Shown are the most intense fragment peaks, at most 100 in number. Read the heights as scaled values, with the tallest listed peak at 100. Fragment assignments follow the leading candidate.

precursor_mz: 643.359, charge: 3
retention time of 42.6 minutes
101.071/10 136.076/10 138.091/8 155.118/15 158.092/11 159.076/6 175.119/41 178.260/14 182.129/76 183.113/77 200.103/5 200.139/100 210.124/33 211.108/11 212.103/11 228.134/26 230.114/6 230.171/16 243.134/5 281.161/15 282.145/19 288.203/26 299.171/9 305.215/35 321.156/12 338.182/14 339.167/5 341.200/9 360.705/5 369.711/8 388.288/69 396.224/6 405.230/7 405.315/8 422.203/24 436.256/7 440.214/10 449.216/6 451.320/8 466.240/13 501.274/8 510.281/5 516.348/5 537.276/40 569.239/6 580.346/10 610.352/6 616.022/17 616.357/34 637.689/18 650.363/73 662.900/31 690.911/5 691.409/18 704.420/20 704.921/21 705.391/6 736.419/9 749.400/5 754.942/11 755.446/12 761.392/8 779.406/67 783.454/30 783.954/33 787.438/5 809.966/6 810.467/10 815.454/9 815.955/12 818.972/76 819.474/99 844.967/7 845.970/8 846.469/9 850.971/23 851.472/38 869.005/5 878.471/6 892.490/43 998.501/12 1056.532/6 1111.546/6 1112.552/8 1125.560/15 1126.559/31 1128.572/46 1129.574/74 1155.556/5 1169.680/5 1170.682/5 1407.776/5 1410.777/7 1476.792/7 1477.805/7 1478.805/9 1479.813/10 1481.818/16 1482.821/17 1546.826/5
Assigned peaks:
* 175.119 = y1
* 338.182 = y2
* 466.240 = y3
* 537.276 = y4
* 650.363 = y5
* 779.406 = y6
* 892.490 = y7
* 662.900 = y8²⁺
* 736.419 = y9²⁺
* 815.454 = y11²⁺
* 850.971 = y12²⁺
* 228.134 = b2
* 299.171 = b3
* 158.092 = y1-NH3
* 321.156 = y2-NH3
* 449.216 = y3-NH3
* 761.392 = y6-H2O
* 704.420 = y9-CH4SO²⁺
* 783.454 = y11-CH4SO²⁺
* 818.972 = y12-CH4SO²⁺
* 210.124 = b2-H2O
* 211.108 = b2-NH3
* 281.161 = b3-H2O
* 282.145 = b3-NH3
* 339.167 = b4-NH3
* 440.214 = b5-NH3
* 510.281 = b7-NH3²⁺
* 787.438 = b12-NH3²⁺
* 101.071 = a1
* 200.139 = a2
* 637.689 = prec-NH3³⁺
* 212.103 = internal AGT-H2O
* 230.114 = internal AGT
* 136.076 = Imm-Y
* 305.215 = whole tag
* 704.921 = y9-CH4SO²⁺+i
* 783.954 = y11-CH4SO²⁺+i
* 815.955 = y11²⁺+i
* 819.474 = y12-CH4SO²⁺+i
* 851.472 = y12²⁺+i
Sequence: QVAGTM(+15.99)K(+304.21)LELAQYR (confidence 99%)
PTMs: oxidation on M6 and a TMTpro tag on K7; Formula: C78[13C]7H143N21[15N]2O25S; Share of listed intensity explained: 54%; Cleavages seen: 11 of 13; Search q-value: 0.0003; Taxon: Mus musculus; Neutral mass: 1927.055 Da; Stretches of unproven order: Q1-V2, G4-T5

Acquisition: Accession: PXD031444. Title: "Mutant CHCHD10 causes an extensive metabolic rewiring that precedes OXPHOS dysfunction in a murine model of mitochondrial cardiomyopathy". The sample was sourced from Mus musculus. Sample details: material: heart. The peptides come from proteins digested with trypsin. The instrument was Orbitrap Fusion Lumos, and the fragmentation method was HCD.